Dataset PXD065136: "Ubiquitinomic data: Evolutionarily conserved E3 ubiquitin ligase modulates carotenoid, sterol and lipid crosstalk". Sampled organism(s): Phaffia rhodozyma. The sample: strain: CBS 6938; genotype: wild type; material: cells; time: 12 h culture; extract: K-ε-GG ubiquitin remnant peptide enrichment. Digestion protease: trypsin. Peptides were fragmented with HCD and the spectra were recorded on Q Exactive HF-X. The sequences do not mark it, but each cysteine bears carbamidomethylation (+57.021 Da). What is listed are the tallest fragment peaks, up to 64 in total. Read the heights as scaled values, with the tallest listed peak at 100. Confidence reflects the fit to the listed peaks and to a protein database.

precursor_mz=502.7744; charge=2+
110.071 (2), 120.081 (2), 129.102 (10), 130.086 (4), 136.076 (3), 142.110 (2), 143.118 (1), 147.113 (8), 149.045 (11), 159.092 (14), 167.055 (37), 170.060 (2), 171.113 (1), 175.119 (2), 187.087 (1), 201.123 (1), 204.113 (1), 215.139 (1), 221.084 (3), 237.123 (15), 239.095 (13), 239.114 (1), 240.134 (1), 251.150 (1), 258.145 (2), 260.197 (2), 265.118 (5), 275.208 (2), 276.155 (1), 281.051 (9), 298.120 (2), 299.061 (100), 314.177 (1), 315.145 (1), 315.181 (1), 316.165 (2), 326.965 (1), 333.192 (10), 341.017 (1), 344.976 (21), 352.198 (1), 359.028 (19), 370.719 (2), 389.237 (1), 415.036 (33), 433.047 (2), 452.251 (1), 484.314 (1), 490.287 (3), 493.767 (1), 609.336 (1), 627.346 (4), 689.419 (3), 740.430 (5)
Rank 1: TYLHTLEK (prob. 99%)
Calculated mass: 1003.5338 Da; Bond coverage: 7 of 7
Ions assigned: H immonium (110.071); y1-H2O (129.102); y1-NH3 (130.086); Y immonium (136.076); y1 (147.113); a2 (237.123); y2-H2O (258.145); b2 (265.118); y2 (276.155); y5++ (314.177); y6++ (370.719); y3 (389.237); y7++ (452.251); y4 (490.287); precursor-H2O++ (493.767); y5-H2O (609.336); y5 (627.346); y6 (740.430)